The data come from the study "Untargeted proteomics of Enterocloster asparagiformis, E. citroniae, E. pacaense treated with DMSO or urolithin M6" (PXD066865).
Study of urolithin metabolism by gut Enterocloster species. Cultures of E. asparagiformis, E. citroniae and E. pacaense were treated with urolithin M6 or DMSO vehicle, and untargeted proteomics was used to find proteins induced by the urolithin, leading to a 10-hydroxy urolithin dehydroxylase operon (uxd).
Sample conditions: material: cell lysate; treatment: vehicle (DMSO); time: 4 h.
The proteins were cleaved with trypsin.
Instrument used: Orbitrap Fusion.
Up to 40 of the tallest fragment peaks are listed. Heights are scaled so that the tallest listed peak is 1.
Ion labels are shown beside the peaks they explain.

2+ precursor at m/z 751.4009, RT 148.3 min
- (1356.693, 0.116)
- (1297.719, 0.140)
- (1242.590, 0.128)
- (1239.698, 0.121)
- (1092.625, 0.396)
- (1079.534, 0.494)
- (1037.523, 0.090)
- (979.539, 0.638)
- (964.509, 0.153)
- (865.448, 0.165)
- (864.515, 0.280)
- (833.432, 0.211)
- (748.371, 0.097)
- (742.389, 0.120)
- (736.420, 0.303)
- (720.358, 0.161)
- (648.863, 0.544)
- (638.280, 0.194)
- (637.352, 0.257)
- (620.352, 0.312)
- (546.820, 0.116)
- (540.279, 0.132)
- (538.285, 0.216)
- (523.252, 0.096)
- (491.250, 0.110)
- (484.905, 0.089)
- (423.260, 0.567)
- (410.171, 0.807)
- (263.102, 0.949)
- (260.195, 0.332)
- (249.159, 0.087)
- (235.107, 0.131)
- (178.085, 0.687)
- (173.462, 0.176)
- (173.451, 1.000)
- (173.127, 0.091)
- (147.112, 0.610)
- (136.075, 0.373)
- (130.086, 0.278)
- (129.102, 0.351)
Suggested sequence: no confident match
Neutral mass: 1500.787 Da